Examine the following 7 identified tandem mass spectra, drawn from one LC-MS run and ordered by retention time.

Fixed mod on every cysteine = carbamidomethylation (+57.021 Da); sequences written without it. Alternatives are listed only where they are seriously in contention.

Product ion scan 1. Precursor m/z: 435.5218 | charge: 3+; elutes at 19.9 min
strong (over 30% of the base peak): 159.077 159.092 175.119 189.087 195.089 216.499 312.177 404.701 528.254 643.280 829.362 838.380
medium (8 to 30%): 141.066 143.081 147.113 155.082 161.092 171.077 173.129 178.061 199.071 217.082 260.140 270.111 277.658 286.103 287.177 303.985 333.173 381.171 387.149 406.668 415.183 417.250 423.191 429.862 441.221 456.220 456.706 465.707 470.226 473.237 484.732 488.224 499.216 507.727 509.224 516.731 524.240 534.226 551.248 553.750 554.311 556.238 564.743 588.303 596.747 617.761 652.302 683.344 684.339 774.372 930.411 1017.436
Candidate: ASESTWDSEHR
Confidence: 99%
Modified residues: none | Monoisotopic mass: 1303.5429 Da | Error: +0.5 ppm | Intensity explained: 52% | Precursor neutral mass: 1303.544 Da
Peak assignments:
643.28 → y5
829.36 → y6
528.25 → y4
159.09 → Imm-W
159.08 → b2
189.09 → int. ST
312.18 → y2
175.12 → y1
509.22 → y8++
217.08 → int. SE
1017.44 → y8
564.74 → y9-H2O++
406.67 → y6-NH3++
465.71 → y7++
930.41 → y7
415.18 → y6++
171.08 → int. ST-H2O
199.07 → int. SE-H2O
441.22 → y3
141.07 → b2-H2O
161.09 → int. ST-CO
456.71 → y7-H2O++
270.11 → b3-H2O

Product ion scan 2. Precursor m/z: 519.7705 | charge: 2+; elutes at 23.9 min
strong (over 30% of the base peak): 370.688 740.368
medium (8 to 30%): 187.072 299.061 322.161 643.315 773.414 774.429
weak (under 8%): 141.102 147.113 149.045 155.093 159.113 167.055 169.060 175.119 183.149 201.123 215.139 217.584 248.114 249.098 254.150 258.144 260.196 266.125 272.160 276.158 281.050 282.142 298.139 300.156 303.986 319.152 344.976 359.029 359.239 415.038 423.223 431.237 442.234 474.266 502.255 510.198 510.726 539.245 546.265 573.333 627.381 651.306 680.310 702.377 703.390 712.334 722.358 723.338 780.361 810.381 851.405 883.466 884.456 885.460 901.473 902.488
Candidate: HQAEVDALR
Confidence: 90%
Modified residues: none | Monoisotopic mass: 1037.5254 Da | Error: +1.0 ppm | Intensity explained: 13% | Precursor neutral mass: 1037.526 Da
Peak assignments:
773.41 → y7
266.13 → b2
901.47 → y8
175.12 → y1
249.10 → b2-NH3
359.24 → y3
702.38 → y6
442.23 → y8-H2O++
248.11 → b2-H2O
883.47 → y8-H2O
573.33 → y5
474.27 → y4
319.15 → b3-H2O
Another precursor seems to contribute: EGIPPDQQR/2 at m/z 520.26, with b2 187.07, b3 300.16, y3 431.24, y4 546.27, y5 643.32, y6 740.37

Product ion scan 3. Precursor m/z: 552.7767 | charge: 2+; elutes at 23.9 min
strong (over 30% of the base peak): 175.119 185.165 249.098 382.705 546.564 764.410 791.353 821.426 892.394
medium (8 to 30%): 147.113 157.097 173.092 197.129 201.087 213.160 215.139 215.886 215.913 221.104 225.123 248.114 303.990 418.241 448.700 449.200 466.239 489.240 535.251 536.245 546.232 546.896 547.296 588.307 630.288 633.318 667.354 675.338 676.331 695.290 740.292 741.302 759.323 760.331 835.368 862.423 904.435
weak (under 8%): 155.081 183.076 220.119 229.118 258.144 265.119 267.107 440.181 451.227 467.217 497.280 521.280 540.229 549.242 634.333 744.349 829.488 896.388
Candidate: LVGCSVQGER
Confidence: 99%
Modified residues: only the fixed ones | Monoisotopic mass: 1103.5393 Da | Error: -0.4 ppm | Intensity explained: 23% | Precursor neutral mass: 1103.539 Da
Peak assignments:
892.39 → y8
185.17 → a2
175.12 → y1
213.16 → b2
675.34 → y6
489.24 → y4
835.37 → y7
588.31 → y5

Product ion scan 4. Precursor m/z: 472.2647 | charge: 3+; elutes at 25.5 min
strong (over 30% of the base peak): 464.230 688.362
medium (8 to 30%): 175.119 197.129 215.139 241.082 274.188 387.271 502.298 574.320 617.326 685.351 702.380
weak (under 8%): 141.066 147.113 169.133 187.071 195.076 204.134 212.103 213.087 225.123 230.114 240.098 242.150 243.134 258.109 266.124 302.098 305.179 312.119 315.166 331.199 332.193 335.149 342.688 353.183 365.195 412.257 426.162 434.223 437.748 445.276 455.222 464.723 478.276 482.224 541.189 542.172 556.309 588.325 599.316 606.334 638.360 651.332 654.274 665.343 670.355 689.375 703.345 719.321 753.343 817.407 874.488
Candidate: HQVIQTVHPVEK
Confidence: 90%
Modified residues: none | Monoisotopic mass: 1413.7728 Da | Error: -0.4 ppm | Intensity explained: 4% | Precursor neutral mass: 1413.772 Da
Peak assignments:
147.11 → y1
266.12 → b2
689.38 → b6-H2O
588.33 → b5-H2O
478.28 → b4
606.33 → b5
365.20 → b3

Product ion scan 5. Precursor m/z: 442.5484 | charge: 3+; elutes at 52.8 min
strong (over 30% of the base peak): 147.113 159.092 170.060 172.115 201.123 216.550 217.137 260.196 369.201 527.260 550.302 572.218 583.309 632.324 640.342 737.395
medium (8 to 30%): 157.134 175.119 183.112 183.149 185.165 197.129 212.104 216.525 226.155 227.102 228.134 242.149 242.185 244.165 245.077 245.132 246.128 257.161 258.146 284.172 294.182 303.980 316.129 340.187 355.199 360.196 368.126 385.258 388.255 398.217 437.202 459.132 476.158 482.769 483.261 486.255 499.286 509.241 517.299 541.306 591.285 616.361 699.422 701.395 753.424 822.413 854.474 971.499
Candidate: WECLPLENHK
Confidence: 99%
Modified residues: only the fixed ones | Monoisotopic mass: 1324.6234 Da | Error: -0.0 ppm | Intensity explained: 24% | Precursor neutral mass: 1324.623 Da
Peak assignments:
737.40 → y6
159.09 → Imm-W
147.11 → y1
527.26 → y4
369.20 → y6++
640.34 → y5
476.16 → b3
340.19 → int. PLE
398.22 → y3
509.24 → y4-H2O
284.17 → y2
316.13 → b2
591.29 → int. PLENH
360.20 → y6-H2O++
Another precursor seems to contribute: DLKPELDELQK/3 at m/z 443.24, with y3 388.26, y4 517.30, b5 583.31, y5 632.32, y8 971.50

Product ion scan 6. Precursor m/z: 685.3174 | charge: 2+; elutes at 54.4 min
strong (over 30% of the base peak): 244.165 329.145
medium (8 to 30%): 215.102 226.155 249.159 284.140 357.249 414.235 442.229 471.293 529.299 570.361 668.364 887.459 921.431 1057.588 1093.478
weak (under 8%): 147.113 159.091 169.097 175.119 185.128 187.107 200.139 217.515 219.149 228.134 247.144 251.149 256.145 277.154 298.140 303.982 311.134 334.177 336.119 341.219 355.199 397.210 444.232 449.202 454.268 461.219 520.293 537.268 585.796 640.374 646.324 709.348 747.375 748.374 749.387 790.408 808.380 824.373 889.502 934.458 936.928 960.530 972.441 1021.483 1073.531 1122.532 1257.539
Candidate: LYGDPDYLEER
Confidence: 90%
Modified residues: none | Monoisotopic mass: 1368.6198 Da | Error: +0.4 ppm | Intensity explained: 14% | Precursor neutral mass: 1368.620 Da
Peak assignments:
921.43 → y7
249.16 → a2
1093.48 → y9
277.15 → b2
709.35 → y5
461.22 → y7++
175.12 → y1
449.20 → b4
824.37 → y6
334.18 → b3
Another precursor seems to contribute: EAPWPSAQSEIR/2 at m/z 685.84, with b3 298.14, y7 790.41, y8 887.46, y9 1073.53

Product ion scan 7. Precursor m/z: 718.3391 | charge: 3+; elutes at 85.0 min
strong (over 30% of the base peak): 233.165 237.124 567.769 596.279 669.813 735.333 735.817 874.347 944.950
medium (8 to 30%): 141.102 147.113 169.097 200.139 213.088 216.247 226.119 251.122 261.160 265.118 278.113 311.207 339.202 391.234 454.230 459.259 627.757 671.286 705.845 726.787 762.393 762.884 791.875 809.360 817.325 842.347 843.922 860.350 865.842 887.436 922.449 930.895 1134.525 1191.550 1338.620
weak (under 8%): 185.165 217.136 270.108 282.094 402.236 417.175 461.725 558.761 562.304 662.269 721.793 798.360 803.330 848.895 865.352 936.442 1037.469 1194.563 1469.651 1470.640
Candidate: TYDSYLGDDYVRAMTNLR
Confidence: 90%
Modified residues: none | Monoisotopic mass: 2151.9895 Da | Error: +2.8 ppm | Intensity explained: 14% | Precursor neutral mass: 2151.995 Da
Peak assignments:
237.12 → a2
944.95 → y16++
887.44 → y15++
762.39 → y13++
705.85 → y12++
843.92 → y14++
265.12 → b2
562.30 → y9++
936.44 → y16-NH3++

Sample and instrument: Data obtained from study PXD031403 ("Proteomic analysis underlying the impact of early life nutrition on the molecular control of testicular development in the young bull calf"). The material is from Bos taurus. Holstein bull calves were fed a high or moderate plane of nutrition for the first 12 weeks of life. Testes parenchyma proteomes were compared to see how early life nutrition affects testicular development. Conditions of this sample: material: testes parenchyma. The protein sample was treated with trypsin for digestion. Spectra were acquired by HCD fragmentation; the instrument was Q Exactive.